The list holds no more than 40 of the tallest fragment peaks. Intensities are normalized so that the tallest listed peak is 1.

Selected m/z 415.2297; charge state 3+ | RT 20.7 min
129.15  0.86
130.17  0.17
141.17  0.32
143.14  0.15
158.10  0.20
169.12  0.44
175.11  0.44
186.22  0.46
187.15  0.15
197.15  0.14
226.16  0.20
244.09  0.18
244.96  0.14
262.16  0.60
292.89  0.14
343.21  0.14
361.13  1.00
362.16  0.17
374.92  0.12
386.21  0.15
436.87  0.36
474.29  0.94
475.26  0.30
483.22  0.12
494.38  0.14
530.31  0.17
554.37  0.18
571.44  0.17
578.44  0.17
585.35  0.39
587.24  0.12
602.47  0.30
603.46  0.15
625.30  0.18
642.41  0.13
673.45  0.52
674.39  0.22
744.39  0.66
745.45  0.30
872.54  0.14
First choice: ANADKAAQLVSR, confident
Mass error: -0.6 ppm
Cleavages seen: 11 of 11
Precursor neutral mass: 1242.667 Da
Explained peaks: y1 +R = 175.11, y2 +S = 262.16, y3 +V = 361.13, y4 +L = 474.29, y5 +Q = 602.47, y6 +A = 673.45, y7 +A = 744.39, y8 +K = 872.54, y8^2+ = 436.87, y9^2+ +D = 494.38, y11^2+ +NA = 587.24, b2 +AN = 186.22, b6 = 571.44, b7 +A = 642.41, y2-H2O = 244.09, y3-H2O = 343.21, b2-NH3 = 169.12, a2 or y1-NH3 = 158.10, y3 iso1 = 362.16, y4 iso1 = 475.26, y5 iso1 = 603.46, y6 iso1 = 674.39, y7 iso1 = 745.45

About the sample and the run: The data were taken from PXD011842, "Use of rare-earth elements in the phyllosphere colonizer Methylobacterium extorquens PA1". Sample: Methylorubrum extorquens PA1. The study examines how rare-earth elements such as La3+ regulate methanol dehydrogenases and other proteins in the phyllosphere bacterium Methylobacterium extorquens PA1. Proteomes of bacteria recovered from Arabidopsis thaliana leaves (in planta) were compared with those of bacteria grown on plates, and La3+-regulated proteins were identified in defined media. Sample details: strain: PA1; material: bacterial cells; setting: in planta (Arabidopsis thaliana phyllosphere). The protease used was trypsin. These are HCD spectra acquired on Orbitrap Fusion. Fragments were measured at unit resolution, so match them within 0.5 m/z.